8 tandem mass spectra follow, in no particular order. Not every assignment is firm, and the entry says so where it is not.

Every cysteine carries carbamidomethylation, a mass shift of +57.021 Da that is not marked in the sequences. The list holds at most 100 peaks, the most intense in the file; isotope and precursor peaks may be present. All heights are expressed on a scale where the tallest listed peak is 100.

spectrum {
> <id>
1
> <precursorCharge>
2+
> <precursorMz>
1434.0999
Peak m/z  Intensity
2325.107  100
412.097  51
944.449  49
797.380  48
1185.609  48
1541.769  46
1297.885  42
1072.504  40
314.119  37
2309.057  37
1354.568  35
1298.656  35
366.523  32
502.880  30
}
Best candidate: S[+79.9663]PM[+15.9949]MPENAENEGDALLQFTAEFSSR
Confidence: 0.90
Modifications: phosphorylation on S1 and oxidation on M3; Chemical formula: C117H180N31O47PS2; Calculated mass: 2866.1827 Da; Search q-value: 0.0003; Protein: FAS-associated factor 1 (FAF1, Q9UNN5); Location: 320-344
Interpreted peaks:
  797.380 y7
  944.449 y8
  1072.504 y9
  1185.609 y10
  1298.656 y11
  1541.769 y14
  2325.107 y21
  412.097 b3
  314.119 b3-H3PO4

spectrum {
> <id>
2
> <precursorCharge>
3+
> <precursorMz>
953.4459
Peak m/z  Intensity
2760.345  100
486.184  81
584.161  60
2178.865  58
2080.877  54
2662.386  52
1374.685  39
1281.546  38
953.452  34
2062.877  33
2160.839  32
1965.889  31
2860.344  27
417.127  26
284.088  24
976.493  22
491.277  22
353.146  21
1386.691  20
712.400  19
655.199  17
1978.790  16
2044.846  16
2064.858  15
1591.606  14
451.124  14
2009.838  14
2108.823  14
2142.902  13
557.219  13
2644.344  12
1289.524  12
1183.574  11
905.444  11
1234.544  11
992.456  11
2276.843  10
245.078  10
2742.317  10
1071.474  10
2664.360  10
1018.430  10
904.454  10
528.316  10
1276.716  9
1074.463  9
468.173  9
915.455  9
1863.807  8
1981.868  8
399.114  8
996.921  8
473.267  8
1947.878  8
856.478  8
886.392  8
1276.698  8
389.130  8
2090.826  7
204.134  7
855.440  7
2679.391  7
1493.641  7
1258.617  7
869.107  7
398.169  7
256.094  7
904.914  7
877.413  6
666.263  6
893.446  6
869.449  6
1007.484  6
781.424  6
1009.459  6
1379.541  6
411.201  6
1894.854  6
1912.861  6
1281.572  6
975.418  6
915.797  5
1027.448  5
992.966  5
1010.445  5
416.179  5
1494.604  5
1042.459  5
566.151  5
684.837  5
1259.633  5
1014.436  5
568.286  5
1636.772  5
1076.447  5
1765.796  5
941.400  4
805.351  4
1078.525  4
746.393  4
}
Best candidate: S[+79.9663]SPSARPPDVPGQQPQAAKS[+79.9663]PSPVQGK
Confidence: 0.45
Alternative assignments: SS[+79.9663]PSARPPDVPGQQPQAAKS[+79.9663]PSPVQGK (prob. 0.35); SSPS[+79.9663]ARPPDVPGQQPQAAKS[+79.9663]PSPVQGK (prob. 0.05)
These differ only in where the modification sits.
Protein: E3 ubiquitin-protein ligase ZFP91 (ZFP91, Q96JP5); Location: 82-108
Interpreted peaks for the leading candidate:
  204.134 y2
  528.316 y5
  712.400 y7
  1007.484 y9
  1078.525 y10
  1374.685 y13
  666.263 b6
  1074.463 b10
  781.424 y8-H3PO4
  1276.698 y13-H3PO4
  568.286 b6-H3PO4
  877.413 b9-H3PO4
  976.493 b10-H3PO4
  1258.617 b13-H3PO4
  1386.691 b14-H3PO4
  953.452 precursor+++

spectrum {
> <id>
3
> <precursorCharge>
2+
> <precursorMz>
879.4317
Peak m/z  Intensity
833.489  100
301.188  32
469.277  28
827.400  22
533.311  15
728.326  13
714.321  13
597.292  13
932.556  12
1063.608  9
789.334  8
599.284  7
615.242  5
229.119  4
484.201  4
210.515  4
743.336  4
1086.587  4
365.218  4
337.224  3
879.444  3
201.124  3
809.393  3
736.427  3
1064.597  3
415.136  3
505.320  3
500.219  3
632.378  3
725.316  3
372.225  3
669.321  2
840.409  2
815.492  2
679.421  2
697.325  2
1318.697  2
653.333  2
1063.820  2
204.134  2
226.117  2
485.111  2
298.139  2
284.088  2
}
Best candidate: LDLS[+79.9663]GEMVPGPLPAPGK
Confidence: 0.99
Modifications: phosphorylation on S4; Chemical formula: C75H125N18O26PS; Calculated mass: 1756.8471 Da; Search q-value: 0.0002; Protein: Centrosomal protein of 72 kDa (CEP72, Q9P209); Location: 315-331
Interpreted peaks:
  204.134 y2
  301.188 y3
  372.225 y4
  469.277 y5
  679.421 y7
  736.427 y8
  833.489 y9
  932.556 y10
  1063.608 y11
  229.119 b2
  1318.697 y14-H3PO4
  597.292 b6-H3PO4
  728.326 b7-H3PO4
  827.400 b8-H3PO4
  201.124 a2
  226.117 internal-APG
  365.218 internal-PGPL
  485.111 internal-S[+79.9663]GEM
  533.311 internal-PGPLPA

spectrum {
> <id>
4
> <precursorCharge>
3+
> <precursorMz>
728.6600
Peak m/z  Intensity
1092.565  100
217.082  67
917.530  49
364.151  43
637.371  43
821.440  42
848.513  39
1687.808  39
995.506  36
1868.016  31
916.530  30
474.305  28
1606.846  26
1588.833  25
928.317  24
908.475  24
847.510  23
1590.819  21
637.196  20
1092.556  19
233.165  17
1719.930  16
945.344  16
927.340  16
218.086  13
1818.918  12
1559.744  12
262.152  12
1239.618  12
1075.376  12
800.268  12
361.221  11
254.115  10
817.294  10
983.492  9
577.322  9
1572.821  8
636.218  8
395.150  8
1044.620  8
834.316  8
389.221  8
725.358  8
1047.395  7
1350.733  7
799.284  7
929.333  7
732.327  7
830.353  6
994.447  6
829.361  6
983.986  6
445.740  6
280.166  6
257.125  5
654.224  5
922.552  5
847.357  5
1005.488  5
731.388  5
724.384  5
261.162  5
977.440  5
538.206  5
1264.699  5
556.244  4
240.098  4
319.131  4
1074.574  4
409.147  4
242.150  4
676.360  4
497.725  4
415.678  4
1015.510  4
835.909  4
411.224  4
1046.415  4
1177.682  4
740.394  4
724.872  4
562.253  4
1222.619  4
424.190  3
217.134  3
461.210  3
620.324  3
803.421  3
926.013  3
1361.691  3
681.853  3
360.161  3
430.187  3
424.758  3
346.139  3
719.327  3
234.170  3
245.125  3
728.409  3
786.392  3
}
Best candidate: QRS[+79.9663]SDYQFPSSPFTDTLK
Confidence: 0.70
Alternative assignments: QRSS[+79.9663]DYQFPSSPFTDTLK (prob. 0.30)
These differ only in where the modification sits.
Protein: Protein TASOR (TASOR, Q9UK61); Location: 969-986
Interpreted peaks for the leading candidate:
  577.322 y5
  724.384 y6
  821.440 y7
  411.224 y7++
  908.475 y8
  995.506 y9
  1092.556 y10
  1239.618 y11
  620.324 y11++
  654.224 b5
  817.294 b6
  409.147 b6++
  945.344 b7
  803.421 y7-H2O
  445.740 y8-H2O++
  556.244 b5-H3PO4
  636.218 b5-H2O
  637.196 b5-NH3
  799.284 b6-H2O
  800.268 b6-NH3
  360.161 b6-H3PO4++
  927.340 b7-H2O
  928.317 b7-NH3
  424.190 b7-H3PO4++
  994.447 b8-H3PO4
  1075.376 b8-NH3
  497.725 b8-H3PO4++
  346.139 internal-FTD-H2O
  364.151 internal-FTD
  562.253 internal-PFTDT

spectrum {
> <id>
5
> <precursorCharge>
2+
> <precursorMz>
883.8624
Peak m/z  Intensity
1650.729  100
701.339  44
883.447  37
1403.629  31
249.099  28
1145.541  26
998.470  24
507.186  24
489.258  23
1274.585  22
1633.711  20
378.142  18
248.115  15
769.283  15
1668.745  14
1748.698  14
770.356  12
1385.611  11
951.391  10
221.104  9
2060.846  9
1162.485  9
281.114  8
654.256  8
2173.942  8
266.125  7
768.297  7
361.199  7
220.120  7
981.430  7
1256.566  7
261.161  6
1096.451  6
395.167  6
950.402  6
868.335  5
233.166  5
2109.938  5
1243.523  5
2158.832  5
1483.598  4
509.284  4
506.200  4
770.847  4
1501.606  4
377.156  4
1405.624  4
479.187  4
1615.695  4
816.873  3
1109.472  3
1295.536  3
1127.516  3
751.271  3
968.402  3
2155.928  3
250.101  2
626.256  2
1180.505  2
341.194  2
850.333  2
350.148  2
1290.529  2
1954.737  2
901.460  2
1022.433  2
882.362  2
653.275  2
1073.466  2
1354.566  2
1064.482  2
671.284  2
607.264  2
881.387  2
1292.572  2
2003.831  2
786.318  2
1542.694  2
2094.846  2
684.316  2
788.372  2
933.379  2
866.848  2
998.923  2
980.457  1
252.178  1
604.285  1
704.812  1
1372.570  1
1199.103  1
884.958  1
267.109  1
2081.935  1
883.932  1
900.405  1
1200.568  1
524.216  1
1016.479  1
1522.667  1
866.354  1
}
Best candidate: QHEEFDLS[+79.9663]PDQWR
Confidence: 0.99
Modifications: phosphorylation on S8; Chemical formula: C74H104N21O28P; Calculated mass: 1765.7097 Da; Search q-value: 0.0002; Protein: Telomerase-binding protein EST1A (SMG6, Q86US8); Location: 824-836
Interpreted peaks:
  361.199 y2
  489.258 y3
  604.285 y4
  701.339 y5
  868.335 y6
  981.430 y7
  1096.451 y8
  1243.523 y9
  1372.570 y10
  1501.606 y11
  266.125 b2
  395.167 b3
  524.216 b4
  671.284 b5
  786.318 b6
  684.316 y5-NH3
  770.356 y6-H3PO4
  850.333 y6-H2O
  998.470 y8-H3PO4
  1145.541 y9-H3PO4
  1274.585 y10-H3PO4
  1354.566 y10-H2O
  1403.629 y11-H3PO4
  1483.598 y11-H2O
  770.847 y12-H3PO4++
  248.115 b2-H2O
  249.099 b2-NH3
  377.156 b3-H2O
  378.142 b3-NH3
  506.200 b4-H2O
  507.186 b4-NH3
  653.275 b5-H2O
  654.256 b5-NH3
  768.297 b6-H2O
  769.283 b6-NH3
  881.387 b7-H2O
  968.402 b8-H3PO4
  1180.505 b10-H3PO4
  267.109 internal-HE
  250.101 b2-NH3 isotope

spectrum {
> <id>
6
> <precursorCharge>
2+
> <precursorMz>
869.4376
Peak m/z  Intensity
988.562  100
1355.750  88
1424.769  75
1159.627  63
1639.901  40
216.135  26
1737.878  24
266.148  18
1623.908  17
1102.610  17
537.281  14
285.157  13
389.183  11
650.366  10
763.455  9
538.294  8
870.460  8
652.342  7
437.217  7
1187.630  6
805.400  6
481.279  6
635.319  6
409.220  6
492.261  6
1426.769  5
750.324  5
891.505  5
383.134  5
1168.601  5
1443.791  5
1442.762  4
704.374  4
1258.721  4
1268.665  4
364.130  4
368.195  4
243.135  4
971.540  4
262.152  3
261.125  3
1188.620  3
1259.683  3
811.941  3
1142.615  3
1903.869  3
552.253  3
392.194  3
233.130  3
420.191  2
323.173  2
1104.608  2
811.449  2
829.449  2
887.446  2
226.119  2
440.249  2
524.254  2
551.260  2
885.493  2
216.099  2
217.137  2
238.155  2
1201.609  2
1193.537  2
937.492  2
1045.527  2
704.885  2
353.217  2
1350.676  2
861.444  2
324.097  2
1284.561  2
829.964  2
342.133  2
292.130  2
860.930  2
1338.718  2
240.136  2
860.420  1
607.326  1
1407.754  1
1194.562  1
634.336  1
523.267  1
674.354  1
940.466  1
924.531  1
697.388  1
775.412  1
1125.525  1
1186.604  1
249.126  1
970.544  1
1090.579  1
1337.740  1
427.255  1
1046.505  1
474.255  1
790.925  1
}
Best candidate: SKS[+79.9663]PVGNPQLIQFSR
Confidence: 0.98
Modifications: phosphorylation on S3; Chemical formula: C73H121N22O25P; Calculated mass: 1736.8611 Da; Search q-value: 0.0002; Protein: Meiosis regulator and mRNA stability factor 1 (MARF1, Q9Y4F3); Location: 1091-1105
Interpreted peaks:
  262.152 y2
  409.220 y3
  537.281 y4
  650.366 y5
  763.455 y6
  891.505 y7
  988.562 y8
  1102.610 y9
  1159.627 y10
  1355.750 y12
  216.135 b2
  383.134 b3
  750.324 b7
  1201.609 b11
  392.194 y3-NH3
  970.544 y8-H2O
  971.540 y8-NH3
  1337.740 y12-H2O
  1338.718 y12-NH3
  1424.769 y13-H3PO4
  285.157 b3-H3PO4
  481.279 b5-H3PO4
  652.342 b7-H3PO4
  1737.878 precursor
  226.119 internal-PQ
  364.130 internal-S[+79.9663]PV
  368.195 internal-PVGN
  217.137 b2 isotope

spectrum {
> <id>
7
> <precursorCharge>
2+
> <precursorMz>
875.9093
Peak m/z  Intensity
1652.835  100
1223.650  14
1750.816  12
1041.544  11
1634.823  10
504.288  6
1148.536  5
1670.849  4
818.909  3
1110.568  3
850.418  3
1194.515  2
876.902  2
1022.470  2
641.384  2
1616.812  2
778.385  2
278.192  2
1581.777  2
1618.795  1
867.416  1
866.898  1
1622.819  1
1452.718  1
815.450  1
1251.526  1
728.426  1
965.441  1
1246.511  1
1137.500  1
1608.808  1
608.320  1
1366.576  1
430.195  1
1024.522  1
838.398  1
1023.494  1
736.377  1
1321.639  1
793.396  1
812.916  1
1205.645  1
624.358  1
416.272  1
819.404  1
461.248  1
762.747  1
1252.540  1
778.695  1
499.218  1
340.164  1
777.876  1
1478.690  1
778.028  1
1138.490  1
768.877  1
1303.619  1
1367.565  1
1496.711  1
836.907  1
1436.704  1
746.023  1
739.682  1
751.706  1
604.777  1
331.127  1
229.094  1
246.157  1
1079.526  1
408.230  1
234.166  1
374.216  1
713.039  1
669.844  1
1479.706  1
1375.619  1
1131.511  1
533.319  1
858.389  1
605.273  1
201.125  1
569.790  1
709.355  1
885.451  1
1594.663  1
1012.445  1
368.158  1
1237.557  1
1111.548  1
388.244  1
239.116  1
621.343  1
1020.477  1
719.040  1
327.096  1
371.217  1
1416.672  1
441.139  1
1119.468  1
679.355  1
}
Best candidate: VTNDIS[+79.9663]PESSPGVGRR
Confidence: 0.90
Modifications: phosphorylation on S6; Chemical formula: C68H116N23O29P; Calculated mass: 1749.8047 Da; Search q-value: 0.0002; Protein: Pericentriolar material 1 protein (PCM1, Q15154); Location: 60-75
Interpreted peaks:
  388.244 y3
  641.384 y6
  728.426 y7
  815.450 y8
  408.230 y8++
  1041.544 y10
  604.777 y11++
  1321.639 y12
  201.125 b2
  430.195 b4
  371.217 y3-NH3
  624.358 y6-NH3
  1024.522 y10-NH3
  1110.568 y11-H3PO4
  1223.650 y12-H3PO4
  1303.619 y12-H2O
  669.844 y13-H3PO4++
  1452.718 y14-H3PO4
  709.355 b7-H3PO4
  838.398 b8-H3PO4
  1012.445 b10-H3PO4
  1246.511 b12-H2O
  866.898 precursor-H2O++
  1750.816 precursor

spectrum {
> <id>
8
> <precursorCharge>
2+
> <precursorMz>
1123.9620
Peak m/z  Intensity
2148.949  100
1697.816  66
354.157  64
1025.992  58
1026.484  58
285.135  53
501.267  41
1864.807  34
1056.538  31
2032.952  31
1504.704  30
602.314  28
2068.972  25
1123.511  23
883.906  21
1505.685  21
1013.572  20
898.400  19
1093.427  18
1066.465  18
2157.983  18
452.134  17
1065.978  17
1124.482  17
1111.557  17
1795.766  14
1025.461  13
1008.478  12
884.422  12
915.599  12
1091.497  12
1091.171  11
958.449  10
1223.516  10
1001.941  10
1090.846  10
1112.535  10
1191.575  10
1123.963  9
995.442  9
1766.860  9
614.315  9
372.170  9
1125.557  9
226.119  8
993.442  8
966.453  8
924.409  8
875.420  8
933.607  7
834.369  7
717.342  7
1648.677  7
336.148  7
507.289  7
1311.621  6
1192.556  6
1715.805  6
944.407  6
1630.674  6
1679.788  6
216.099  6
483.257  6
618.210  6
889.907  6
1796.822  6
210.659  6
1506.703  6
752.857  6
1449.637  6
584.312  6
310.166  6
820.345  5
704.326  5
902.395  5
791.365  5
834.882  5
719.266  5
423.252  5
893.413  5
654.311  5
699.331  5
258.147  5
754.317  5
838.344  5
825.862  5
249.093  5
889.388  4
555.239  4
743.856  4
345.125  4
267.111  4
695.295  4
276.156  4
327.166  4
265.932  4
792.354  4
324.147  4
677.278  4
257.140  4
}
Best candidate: FHS[+79.9663]PSTTWS[+79.9663]PNKDTPQEK
Confidence: 0.90
Modifications: phosphorylation on S3 and phosphorylation on S9; Chemical formula: C92H137N25O37P2; Calculated mass: 2245.9082 Da; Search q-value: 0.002; Protein: Protein SCAF11 (SCAF11, Q99590); Location: 794-811
Interpreted peaks:
  276.156 y2
  501.267 y4
  602.314 y5
  717.342 y6
  1056.538 y9
  898.400 y15++
  285.135 b2
  452.134 b3
  258.147 y2-H2O
  483.257 y4-H2O
  699.331 y6-H2O
  1697.816 y15-H3PO4
  889.388 y15-H2O++
  1864.807 y16-H3PO4
  354.157 b3-H3PO4
  618.210 b5-H2O
  1648.677 b14-H3PO4
  257.140 a2
  1123.963 precursor++
  327.166 internal-TPQ

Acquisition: The sample under study is from Homo sapiens. Digest: trypsin. Instrument: Q Exactive HF-X. Fragment peaks have been charge-reduced to 1+ wherever their charge could be determined.